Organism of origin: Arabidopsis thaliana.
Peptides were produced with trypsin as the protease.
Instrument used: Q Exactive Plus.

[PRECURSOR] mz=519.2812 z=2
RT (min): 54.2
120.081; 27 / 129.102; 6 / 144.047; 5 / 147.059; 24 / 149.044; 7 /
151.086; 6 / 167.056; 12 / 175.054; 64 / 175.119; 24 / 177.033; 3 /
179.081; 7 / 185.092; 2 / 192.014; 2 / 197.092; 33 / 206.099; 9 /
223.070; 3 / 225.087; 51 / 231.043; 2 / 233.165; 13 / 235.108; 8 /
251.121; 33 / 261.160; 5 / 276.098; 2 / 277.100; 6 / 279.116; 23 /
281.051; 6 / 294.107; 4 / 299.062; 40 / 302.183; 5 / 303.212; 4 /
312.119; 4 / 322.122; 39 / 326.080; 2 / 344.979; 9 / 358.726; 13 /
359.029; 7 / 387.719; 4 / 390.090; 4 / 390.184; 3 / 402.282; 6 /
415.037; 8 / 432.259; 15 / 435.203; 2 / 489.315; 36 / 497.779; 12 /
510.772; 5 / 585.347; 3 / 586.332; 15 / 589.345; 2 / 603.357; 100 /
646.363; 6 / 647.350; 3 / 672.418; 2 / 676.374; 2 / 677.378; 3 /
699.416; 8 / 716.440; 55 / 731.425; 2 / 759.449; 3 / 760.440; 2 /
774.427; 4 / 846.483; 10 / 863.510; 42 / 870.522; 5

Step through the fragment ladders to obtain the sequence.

Charge 2+ and m/z 519.2812 put the neutral mass of the precursor at 1036.548 Da.

y series, read from the C-terminus, starting from water plus a proton (19.018):
y1 175.119: +156.101 = R
y2 303.212: +128.093 = K
y3 402.282: +99.070 = V
y4 489.315: +87.033 = S
y5 603.357: +114.042 = N
y6 716.440: +113.083 = L/I
y7 863.510: +147.070 = F
From the final y ion to the whole peptide (MH+): 174.05 = a gap (could be A + C, or S + S, in either order)

The b ladder begins at 1.007 (a proton) and is read from the N-terminus:
b ion 175.054: +174.047 = a gap (could be A + C, or S + S, in either order)
b ion 322.122: +147.068 = F
b ion 435.203: +113.081 = L/I

Combined: (174.047 Da)FLNSVKR. These steps give only the mass of each gap. Read L as L or I.

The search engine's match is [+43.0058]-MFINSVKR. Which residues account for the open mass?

174.047 = [+43.0058]-M (calculated 174.046)
Calculated mass 1036.549 Da; observed 1036.548 Da.

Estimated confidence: highly likely
Fragment matches:
m/z 120.081: Imm-F
m/z 147.059: a1
m/z 175.054: b1
m/z 175.119: y1
m/z 233.165: internal-FI-CO
m/z 261.160: internal-FI
m/z 302.183: y5²⁺
m/z 303.212: y2
m/z 322.122: b2
m/z 358.726: y6²⁺
m/z 402.282: y3
m/z 432.259: y7²⁺
m/z 435.203: b3
m/z 489.315: y4
m/z 510.772: precursor-NH3²⁺
m/z 585.347: y5-H2O
m/z 586.332: y5-NH3
m/z 603.357: y5
m/z 699.416: y6-NH3
m/z 716.440: y6
m/z 846.483: y7-NH3
m/z 863.510: y7